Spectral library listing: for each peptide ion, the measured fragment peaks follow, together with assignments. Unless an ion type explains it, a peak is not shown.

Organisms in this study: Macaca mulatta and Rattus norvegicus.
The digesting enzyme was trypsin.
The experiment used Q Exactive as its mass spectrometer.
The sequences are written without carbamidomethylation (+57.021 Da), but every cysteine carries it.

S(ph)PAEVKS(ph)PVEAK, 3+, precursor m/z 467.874
102.05: 7 = imm E
129.10: 100 = y1-H2O
130.09: 20 = y1-NH3
141.10: 12 = internal-PA-CO
147.11: 33 = y1
167.08: 37 = b2-H3PO4
169.10: 11 = internal-PA
173.09: 8 = internal-AE-CO
200.14: 8 = y2-H2O
201.09: 18 = internal-AE
201.12: 10 = y2-NH3
218.15: 56 = y2
228.17: 9 = internal-VK
238.12: 83 = b3-H3PO4
272.16: 25 = y5 2+
298.14: 10 = internal-PAE
306.67: 26 = y6-H3PO4 2+
326.17: 10 = internal-PVE
329.18: 21 = y3-H2O
347.19: 19 = y3
397.21: 15 = internal-PAEV
446.26: 12 = y4
466.23: 11 = b5-H3PO4
484.77: 8 = y9-H3PO4 2+
520.29: 9 = y10-H3PO4 2+
524.76: 13 = y9-H2O 2+
525.30: 9 = y5-H2O
543.31: 58 = y5
568.81: 10 = y11-H3PO4 2+
569.28: 9 = y10 2+
594.32: 21 = b6-H3PO4
612.33: 26 = y6-H3PO4
740.43: 10 = y7-H3PO4
Est. probability: 99%

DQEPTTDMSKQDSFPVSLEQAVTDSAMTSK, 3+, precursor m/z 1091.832
226.08: 11 = b2-H2O
227.07: 20 = b2-NH3
234.14: 16 = y2
240.10: 8 = internal-QE-H2O
244.09: 76 = b2
258.11: 12 = internal-QE
266.15: 28 = internal-PVS-H2O
272.16: 6 = internal-AVT
284.16: 24 = internal-PVS
335.19: 39 = y3
356.11: 15 = b3-NH3
373.13: 38 = b3
397.24: 7 = internal-PVSL
415.18: 20 = internal-PTTD
466.23: 22 = y4
526.29: 19 = internal-PVSLE
537.27: 16 = y5
546.22: 8 = internal-PTTDM
624.30: 44 = y6
633.26: 6 = internal-PTTDMS
739.33: 33 = y7
832.41: 18 = y16 2+
840.37: 100 = y8
918.35: 10 = b8
939.44: 88 = y9
1010.48: 74 = y10
1120.52: 7 = y11-H2O
1121.51: 32 = y11-NH3
1138.54: 52 = y11
1249.57: 13 = y12-H2O
1267.58: 63 = y12
1376.55: 11 = b12
1380.66: 26 = y13
1450.68: 8 = y14-NH3
1463.59: 7 = b13
1464.60: 8 = b13 isotope
1467.69: 63 = y14
1566.75: 16 = y15
1592.66: 17 = b14-H2O
1610.66: 41 = b14
1645.80: 7 = y16-H2O
1663.82: 50 = y16
Est. probability: 99%